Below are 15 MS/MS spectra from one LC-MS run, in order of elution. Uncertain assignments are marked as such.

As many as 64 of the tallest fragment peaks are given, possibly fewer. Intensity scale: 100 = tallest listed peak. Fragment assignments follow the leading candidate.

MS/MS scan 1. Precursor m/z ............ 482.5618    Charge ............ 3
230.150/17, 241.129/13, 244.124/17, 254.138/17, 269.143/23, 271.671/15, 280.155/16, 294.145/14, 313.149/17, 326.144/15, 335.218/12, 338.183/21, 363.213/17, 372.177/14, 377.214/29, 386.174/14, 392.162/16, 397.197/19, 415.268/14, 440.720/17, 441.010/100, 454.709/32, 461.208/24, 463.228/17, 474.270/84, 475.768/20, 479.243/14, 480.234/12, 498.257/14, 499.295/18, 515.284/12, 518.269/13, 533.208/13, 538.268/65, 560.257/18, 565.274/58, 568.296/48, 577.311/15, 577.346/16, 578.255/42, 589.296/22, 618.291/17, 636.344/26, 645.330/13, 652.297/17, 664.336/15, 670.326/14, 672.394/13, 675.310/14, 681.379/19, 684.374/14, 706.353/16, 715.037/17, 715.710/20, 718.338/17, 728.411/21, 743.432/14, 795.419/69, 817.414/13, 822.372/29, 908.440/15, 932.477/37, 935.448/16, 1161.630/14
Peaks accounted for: 474.270 -> y4-CH4SO, 538.268 -> y4, 565.274 -> b5, 454.709 -> b8^2, 636.344 -> a6, 589.296 -> y5-CH4SO, 397.197 -> b7^2, 718.338 -> y6-CH4SO, 313.149 -> b3-H2O, 230.150 -> y2-CH4SO, 664.336 -> b6, 294.145 -> y2
Top hit: SDKPHVEDPFM(+15.99)K
Estimated probability: 0.90
Calculated mass: 1444.6657 Da
Intensity explained: 27%

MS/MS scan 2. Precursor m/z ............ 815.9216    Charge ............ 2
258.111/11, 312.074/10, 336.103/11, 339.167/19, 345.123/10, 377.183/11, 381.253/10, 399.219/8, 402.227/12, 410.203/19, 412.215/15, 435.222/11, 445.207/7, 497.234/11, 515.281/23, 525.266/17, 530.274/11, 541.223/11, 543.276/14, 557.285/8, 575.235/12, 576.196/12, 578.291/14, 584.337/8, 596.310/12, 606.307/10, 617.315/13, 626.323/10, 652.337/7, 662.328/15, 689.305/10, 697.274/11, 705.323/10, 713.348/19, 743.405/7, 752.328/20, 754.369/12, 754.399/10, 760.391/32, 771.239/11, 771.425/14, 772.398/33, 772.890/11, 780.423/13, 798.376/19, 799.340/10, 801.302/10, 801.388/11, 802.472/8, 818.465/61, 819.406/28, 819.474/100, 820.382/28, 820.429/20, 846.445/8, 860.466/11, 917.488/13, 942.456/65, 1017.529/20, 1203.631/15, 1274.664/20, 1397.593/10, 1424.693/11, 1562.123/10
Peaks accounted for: 760.391 -> y6, 1274.664 -> y12, 1017.529 -> y9, 339.167 -> b3-H2O, 410.203 -> b4-H2O, 1203.631 -> y11, 596.310 -> b6-H2O, 754.369 -> b8-H2O, 497.234 -> b5-H2O, 258.111 -> b2
Top hit: EQVASVTGVVTEQQR
Estimated probability: 0.90
Calculated mass: 1629.8322 Da
Intensity explained: 16%

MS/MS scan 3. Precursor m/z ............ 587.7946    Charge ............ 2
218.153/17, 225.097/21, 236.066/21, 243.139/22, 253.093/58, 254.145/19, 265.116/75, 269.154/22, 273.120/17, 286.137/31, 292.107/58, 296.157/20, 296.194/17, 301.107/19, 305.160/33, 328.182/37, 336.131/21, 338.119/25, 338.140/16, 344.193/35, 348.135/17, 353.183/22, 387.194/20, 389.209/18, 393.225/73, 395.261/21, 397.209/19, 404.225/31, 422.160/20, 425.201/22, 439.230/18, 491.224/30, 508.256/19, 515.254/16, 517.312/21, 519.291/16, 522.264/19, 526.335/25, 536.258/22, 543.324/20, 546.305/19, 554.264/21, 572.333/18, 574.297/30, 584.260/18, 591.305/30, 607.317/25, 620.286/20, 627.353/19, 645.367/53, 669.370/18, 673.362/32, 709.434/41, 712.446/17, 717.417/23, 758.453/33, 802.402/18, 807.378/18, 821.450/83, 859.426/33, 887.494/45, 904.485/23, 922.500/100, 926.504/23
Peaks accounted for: 922.500 -> y8, 821.450 -> y7, 393.225 -> y3, 253.093 -> b2, 305.160 -> y2-NH3, 286.137 -> internal VDA, 491.224 -> y4-NH3, 607.317 -> y5, 904.485 -> y8-H2O, 336.131 -> b3-H2O, 225.097 -> a2, 508.256 -> y4
Top hit: DHTTLVDAFR
Estimated probability: 0.99
Calculated mass: 1173.5778 Da
Intensity explained: 29%

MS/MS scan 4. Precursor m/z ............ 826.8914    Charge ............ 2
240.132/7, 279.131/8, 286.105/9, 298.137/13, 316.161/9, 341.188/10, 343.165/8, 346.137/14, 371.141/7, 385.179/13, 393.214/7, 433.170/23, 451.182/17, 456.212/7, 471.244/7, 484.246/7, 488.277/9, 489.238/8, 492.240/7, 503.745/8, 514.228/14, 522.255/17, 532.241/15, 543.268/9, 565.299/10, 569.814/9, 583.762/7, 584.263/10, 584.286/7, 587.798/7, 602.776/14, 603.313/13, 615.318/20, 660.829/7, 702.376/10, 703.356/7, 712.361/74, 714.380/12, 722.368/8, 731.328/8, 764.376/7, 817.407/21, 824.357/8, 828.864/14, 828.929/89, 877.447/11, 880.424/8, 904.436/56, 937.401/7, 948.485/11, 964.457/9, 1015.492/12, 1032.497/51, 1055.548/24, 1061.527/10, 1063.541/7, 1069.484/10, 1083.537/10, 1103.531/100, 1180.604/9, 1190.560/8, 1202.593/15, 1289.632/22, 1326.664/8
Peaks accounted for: 1103.531 -> y10, 904.436 -> y8, 1032.497 -> y9, 433.170 -> b4-H2O, 1289.632 -> y12, 817.407 -> y7, 451.182 -> b4, 1202.593 -> y11, 532.241 -> b5-H2O, 346.137 -> b3-H2O, 603.313 -> y5, 702.376 -> y6, 543.268 -> y10-H2O^2, 488.277 -> y4, 731.328 -> b7-H2O
Top hit: FSESVAQSDVDEALR
Estimated probability: 0.99
Calculated mass: 1651.7689 Da
Intensity explained: 38%

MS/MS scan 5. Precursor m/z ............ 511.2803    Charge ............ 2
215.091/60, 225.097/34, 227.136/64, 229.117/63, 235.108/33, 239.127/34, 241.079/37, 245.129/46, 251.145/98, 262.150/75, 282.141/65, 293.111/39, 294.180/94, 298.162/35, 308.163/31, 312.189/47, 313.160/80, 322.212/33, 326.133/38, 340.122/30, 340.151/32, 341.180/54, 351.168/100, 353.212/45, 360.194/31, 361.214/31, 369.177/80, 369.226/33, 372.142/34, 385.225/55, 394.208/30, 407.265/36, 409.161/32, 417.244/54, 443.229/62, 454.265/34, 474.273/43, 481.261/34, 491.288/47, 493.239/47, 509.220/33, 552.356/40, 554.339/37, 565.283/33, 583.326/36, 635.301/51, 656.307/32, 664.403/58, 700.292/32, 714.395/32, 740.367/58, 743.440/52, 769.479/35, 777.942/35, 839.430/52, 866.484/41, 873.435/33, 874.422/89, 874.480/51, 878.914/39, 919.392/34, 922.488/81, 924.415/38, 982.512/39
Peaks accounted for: 294.180 -> y2, 922.488 -> y8, 229.117 -> b2, 664.403 -> y6, 407.265 -> y3, 340.151 -> b3-H2O
Top hit: VEEGLSLFK
Estimated probability: 0.90
Calculated mass: 1020.5492 Da
Intensity explained: 12%

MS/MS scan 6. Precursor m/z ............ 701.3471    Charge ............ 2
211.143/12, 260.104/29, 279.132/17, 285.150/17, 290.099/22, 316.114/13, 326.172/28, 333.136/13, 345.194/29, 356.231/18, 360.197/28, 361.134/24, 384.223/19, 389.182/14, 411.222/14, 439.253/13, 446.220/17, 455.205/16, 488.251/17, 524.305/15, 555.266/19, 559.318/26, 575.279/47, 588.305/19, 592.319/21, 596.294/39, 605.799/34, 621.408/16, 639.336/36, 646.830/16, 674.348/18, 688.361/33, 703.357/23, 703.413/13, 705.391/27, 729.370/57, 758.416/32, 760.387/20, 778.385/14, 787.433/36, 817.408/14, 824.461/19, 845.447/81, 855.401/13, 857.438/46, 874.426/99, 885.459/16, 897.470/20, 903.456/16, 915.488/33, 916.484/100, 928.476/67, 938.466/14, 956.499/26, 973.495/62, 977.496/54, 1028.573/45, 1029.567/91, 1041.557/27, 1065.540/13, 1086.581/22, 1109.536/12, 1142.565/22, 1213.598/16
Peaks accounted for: 928.476 -> y8, 857.438 -> y7, 639.336 -> y5, 605.799 -> y11-NH3^2, 1041.557 -> y9, 361.134 -> b4, 290.099 -> b3, 524.305 -> y4, 411.222 -> y3
Top hit: SSDALAFADLYTK
Estimated probability: 0.99
Calculated mass: 1400.6824 Da
Intensity explained: 15%

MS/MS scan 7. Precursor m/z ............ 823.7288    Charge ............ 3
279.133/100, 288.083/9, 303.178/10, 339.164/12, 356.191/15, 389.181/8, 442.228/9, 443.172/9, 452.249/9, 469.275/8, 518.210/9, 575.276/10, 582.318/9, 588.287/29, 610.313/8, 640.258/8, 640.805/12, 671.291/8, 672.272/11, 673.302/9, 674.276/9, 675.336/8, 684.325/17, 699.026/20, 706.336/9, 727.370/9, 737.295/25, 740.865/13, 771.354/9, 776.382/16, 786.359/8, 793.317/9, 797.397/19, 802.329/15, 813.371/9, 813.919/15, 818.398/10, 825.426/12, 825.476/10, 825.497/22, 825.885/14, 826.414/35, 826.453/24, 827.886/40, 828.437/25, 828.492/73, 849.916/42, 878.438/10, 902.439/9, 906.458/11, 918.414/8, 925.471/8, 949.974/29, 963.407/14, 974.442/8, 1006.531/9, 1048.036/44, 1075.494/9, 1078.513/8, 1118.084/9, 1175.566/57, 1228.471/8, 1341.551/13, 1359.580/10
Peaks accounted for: 1048.036 -> y21^2, 849.916 -> y17^2, 949.974 -> y19^2, 684.325 -> y14^2, 776.382 -> y16^2, 740.865 -> y15^2, 640.805 -> y13^2, 906.458 -> y18^2, 303.178 -> y3, 1075.494 -> b22-NH3^2, 771.354 -> b8, 288.083 -> b3, 918.414 -> b9, 640.258 -> b7-H2O
Top hit: DDGSPVSIFALSGNNAQDGHLAAGR
Estimated probability: 0.90
Calculated mass: 2468.1680 Da
Intensity explained: 22%

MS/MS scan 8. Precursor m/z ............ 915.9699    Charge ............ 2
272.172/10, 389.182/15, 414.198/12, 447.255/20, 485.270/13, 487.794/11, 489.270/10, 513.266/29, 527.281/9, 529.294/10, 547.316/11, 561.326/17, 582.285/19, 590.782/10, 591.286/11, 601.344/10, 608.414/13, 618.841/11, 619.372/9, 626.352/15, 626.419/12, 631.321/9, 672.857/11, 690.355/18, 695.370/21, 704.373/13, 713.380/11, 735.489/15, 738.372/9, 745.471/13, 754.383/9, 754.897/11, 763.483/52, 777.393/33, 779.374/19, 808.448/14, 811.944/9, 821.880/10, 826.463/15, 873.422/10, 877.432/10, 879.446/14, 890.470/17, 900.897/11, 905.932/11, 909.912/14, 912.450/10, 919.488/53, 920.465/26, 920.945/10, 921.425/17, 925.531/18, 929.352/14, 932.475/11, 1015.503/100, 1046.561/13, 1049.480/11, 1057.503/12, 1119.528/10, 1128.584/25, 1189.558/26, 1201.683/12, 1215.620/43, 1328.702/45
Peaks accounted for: 1189.558 -> y11, 272.172 -> y2, 529.294 -> b6
Top hit: ISGSALLAAMDQSSQVPR
Estimated probability: 0.60
Alternatives: other, probability 0.40

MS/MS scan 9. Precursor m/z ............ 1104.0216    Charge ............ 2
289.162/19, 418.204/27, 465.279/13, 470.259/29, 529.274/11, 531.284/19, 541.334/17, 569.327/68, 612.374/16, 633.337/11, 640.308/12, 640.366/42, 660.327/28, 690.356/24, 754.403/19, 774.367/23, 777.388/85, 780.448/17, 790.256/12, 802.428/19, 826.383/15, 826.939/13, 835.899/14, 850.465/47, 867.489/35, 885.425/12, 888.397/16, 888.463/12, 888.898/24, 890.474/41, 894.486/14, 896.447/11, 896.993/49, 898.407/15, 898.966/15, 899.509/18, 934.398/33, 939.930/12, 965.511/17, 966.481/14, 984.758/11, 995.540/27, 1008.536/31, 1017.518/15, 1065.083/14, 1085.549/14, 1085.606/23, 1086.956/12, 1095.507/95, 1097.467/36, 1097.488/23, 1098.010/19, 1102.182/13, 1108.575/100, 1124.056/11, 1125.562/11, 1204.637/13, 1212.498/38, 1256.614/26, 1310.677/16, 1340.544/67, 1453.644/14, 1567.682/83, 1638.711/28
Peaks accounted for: 1095.507 -> p-NH3^2, 1567.682 -> y12, 569.327 -> b6, 1340.544 -> y10, 850.465 -> b9-NH3, 640.366 -> b7, 1212.498 -> y9, 1097.467 -> y8, 867.489 -> b9, 934.398 -> y7, 470.259 -> b5, 1638.711 -> y13, 660.327 -> y5, 995.540 -> b10, 418.204 -> y3, 1256.614 -> b12-NH3, 774.367 -> y6, 531.284 -> y4, 754.403 -> b8, 289.162 -> y2, 541.334 -> a6, 1453.644 -> y11
Top hit: GLEVAVANLQDYC(+57.02)NELENR
Estimated probability: 0.99
Calculated mass: 2206.0324 Da
Intensity explained: 49%

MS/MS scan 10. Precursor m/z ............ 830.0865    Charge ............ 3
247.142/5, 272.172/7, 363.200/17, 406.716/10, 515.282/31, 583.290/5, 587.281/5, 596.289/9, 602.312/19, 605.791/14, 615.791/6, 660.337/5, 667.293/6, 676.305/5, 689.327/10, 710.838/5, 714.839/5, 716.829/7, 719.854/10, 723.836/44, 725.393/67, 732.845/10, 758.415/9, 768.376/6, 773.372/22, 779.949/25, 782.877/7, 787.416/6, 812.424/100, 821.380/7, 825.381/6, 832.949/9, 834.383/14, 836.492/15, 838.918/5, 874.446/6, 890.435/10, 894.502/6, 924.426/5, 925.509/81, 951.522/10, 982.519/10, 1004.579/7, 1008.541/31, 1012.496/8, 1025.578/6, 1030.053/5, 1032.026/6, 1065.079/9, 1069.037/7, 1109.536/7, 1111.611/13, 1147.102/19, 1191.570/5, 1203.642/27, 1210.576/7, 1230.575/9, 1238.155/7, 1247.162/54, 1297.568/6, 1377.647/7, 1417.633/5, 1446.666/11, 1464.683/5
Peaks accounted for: 812.424 -> y7, 925.509 -> y8, 725.393 -> y6, 723.836 -> b13-H2O^2, 773.372 -> b14-H2O^2, 363.200 -> y6^2, 1111.611 -> y10, 1446.666 -> b13-H2O, 689.327 -> b12^2, 732.845 -> b13^2, 406.716 -> y7^2, 1230.575 -> b11, 272.172 -> y2, 1377.647 -> b12, 874.446 -> b7, 787.416 -> b6, 615.791 -> b11^2, 1464.683 -> b13, 587.281 -> b10^2, 838.918 -> b15^2
Top hit: IFEFLHSPDSGFSVISPENLPR
Estimated probability: 0.90
Calculated mass: 2487.2434 Da
Intensity explained: 48%

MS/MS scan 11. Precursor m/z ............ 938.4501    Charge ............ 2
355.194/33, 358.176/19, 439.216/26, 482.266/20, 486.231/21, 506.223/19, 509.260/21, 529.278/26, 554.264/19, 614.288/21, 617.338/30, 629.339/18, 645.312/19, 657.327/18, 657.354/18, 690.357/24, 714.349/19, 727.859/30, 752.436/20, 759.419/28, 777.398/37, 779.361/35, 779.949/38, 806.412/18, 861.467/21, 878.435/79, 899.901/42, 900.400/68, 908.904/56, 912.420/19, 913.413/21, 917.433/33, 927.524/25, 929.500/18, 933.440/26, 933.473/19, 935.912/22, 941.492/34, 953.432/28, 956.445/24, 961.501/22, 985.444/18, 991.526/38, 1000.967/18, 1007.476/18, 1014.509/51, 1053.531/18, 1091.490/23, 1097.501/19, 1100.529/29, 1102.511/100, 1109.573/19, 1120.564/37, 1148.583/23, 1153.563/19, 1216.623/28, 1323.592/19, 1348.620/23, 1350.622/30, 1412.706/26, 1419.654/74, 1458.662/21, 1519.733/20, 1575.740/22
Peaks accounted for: 1419.654 -> y11, 779.361 -> y13-H2O^2, 953.432 -> y7, 1348.620 -> y10, 1575.740 -> y13, 1153.563 -> b12-H2O, 358.176 -> b5, 657.327 -> b8-H2O
Top hit: AGATGVAFTFFTEQDWK
Estimated probability: 0.90
Calculated mass: 1874.8839 Da
Intensity explained: 13%

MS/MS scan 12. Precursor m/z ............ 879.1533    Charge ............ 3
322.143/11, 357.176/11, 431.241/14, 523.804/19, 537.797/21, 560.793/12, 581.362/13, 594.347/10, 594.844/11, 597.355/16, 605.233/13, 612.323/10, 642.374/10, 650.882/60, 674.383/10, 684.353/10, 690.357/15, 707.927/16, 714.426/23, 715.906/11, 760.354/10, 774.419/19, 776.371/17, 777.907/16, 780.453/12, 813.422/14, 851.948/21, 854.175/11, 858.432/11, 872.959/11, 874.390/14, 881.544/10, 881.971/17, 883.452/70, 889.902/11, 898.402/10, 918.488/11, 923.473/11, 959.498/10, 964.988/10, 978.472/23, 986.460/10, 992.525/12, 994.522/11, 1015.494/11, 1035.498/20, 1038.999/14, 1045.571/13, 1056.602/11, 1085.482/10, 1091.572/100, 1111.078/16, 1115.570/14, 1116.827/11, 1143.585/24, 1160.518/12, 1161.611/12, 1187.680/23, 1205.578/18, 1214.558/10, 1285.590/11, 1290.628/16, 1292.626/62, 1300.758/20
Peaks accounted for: 1091.572 -> y10, 650.882 -> b12^2, 1187.680 -> b11, 537.797 -> b10^2, 1300.758 -> b12, 1205.578 -> y11-NH3, 994.522 -> y9, 923.473 -> y8, 594.844 -> b11^2 M+1, 918.488 -> y16-NH3^2, 1056.602 -> b10-H2O, 642.374 -> b12-NH3^2, 594.347 -> b11^2
Top hit: KLALGSVNQYIIIMPAALYNSLDK
Estimated probability: 0.90
Calculated mass: 2634.4455 Da
Intensity explained: 28%

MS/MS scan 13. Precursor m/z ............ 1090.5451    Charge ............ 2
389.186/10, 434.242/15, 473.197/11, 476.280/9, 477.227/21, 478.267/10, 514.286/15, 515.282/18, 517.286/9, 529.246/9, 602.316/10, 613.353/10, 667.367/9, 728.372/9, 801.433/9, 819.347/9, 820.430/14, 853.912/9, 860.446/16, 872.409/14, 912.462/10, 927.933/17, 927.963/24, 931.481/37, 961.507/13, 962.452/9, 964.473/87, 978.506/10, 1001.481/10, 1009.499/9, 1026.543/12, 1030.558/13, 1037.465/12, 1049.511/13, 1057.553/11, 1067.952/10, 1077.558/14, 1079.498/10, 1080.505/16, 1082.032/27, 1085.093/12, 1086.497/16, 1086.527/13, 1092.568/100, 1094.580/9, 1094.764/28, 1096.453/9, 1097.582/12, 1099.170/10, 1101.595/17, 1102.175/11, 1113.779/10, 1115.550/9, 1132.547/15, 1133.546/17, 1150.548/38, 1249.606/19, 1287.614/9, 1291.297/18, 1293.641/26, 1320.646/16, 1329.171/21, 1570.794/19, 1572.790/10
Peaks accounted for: 1150.548 -> b10, 931.481 -> y8, 1082.032 -> p-NH3^2, 1249.606 -> b11, 1101.595 -> y10, 1133.546 -> b10-H2O M+1, 1320.646 -> b12, 860.446 -> y7, 1132.547 -> b10-H2O, 1030.558 -> y9, 1079.498 -> b9, 819.347 -> b7
Top hit: FLGDEEQFLAVATNLEEVR
Estimated probability: 0.90
Calculated mass: 2179.0797 Da
Intensity explained: 22%

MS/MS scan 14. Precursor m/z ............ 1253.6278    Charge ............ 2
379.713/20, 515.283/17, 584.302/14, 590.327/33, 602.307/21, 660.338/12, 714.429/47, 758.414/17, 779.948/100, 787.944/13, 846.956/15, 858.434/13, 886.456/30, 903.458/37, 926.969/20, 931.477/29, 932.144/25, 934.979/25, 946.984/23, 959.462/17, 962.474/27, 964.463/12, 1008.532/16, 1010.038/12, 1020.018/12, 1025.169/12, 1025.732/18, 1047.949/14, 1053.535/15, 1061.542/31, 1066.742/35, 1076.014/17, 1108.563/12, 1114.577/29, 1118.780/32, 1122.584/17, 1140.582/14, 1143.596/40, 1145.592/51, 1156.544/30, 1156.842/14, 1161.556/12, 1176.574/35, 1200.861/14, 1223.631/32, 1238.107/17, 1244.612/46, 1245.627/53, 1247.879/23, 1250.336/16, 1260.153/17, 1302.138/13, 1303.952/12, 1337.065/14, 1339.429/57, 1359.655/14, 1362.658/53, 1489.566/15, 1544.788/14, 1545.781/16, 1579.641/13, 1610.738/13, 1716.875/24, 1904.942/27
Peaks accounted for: 1362.658 -> y12, 1244.612 -> p-H2O^2, 903.458 -> b10, 1176.574 -> y11, 1061.542 -> y10, 962.474 -> y9, 1904.942 -> y17, 1716.875 -> y15, 602.307 -> b7, 1545.781 -> b15 M+1, 584.302 -> b7-H2O, 1544.788 -> b15
Top hit: TSAAASLGMIQLWDVDSGLSQLDK
Estimated probability: 0.90
Calculated mass: 2505.2421 Da
Intensity explained: 22%

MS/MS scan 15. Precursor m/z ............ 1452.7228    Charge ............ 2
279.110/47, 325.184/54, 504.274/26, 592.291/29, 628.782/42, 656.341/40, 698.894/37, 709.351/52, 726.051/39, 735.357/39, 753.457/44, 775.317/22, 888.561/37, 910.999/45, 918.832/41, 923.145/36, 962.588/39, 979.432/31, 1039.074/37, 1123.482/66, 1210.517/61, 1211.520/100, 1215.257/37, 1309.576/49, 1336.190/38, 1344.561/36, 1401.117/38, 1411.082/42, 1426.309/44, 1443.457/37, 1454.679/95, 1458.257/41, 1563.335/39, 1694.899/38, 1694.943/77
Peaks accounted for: 1694.943 -> b18, 1123.482 -> y12, 1210.517 -> y13, 1309.576 -> y14, 753.457 -> b8, 979.432 -> y10, 592.291 -> y6
Top hit: LALAEALATALSQAAEAVSSGNSDASDATAK
Estimated probability: 0.60
Alternatives: other, probability 0.40

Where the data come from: The material is from Arabidopsis thaliana. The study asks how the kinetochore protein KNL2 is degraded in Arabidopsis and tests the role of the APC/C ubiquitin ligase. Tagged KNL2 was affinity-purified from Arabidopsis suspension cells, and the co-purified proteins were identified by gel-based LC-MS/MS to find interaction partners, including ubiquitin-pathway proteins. Conditions of this sample: extract: IgG bead affinity purification, in-gel tryptic digest. The peptides result from digestion with trypsin. Data were collected on maXis.